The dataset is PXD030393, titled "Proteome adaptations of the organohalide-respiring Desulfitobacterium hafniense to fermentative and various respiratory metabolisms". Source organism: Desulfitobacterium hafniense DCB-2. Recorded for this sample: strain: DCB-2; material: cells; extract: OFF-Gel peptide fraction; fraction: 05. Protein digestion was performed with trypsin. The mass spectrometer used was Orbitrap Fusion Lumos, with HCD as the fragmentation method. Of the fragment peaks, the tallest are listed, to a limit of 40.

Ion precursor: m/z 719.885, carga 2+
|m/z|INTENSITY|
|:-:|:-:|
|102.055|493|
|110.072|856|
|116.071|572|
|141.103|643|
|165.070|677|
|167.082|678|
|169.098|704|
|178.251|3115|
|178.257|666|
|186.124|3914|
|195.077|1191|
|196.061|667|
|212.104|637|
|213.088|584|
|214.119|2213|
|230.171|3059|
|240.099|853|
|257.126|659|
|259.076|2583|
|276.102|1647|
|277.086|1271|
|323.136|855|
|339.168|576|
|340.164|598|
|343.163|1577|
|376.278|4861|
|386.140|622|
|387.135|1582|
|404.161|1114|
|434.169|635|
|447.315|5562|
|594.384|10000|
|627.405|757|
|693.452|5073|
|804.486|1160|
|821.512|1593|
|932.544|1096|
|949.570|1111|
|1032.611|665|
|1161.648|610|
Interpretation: NVEM[+15.9949]QQVFAK[+229.1629] (confident)
Monoisotopic mass: 1437.7489 Da
Explained intensity: 74%
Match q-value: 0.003
Protein: Rubrerythrin (Dhaf_2235, B8FSQ7)
Location: 342-351
Organism: Desulfitobacterium hafniense
Measured neutral mass: 1437.755 Da
Peak labels: 376.278 y1, 447.315 y2, 594.384 y3, 693.452 y4, 821.512 y5, 949.570 y6, 214.119 b2, 343.163 b3, 804.486 y5-NH3, 932.544 y6-NH3, 1032.611 y7-CH4SO, 1161.648 y8-CH4SO, 186.124 a2, 257.126 int. QQ, 259.076 int. EM[+15.9949]-H2O, 276.102 int. M[+15.9949]Q, 277.086 int. EM[+15.9949], 404.161 int. M[+15.9949]QQ, 102.055 imm E, 230.171 whole tag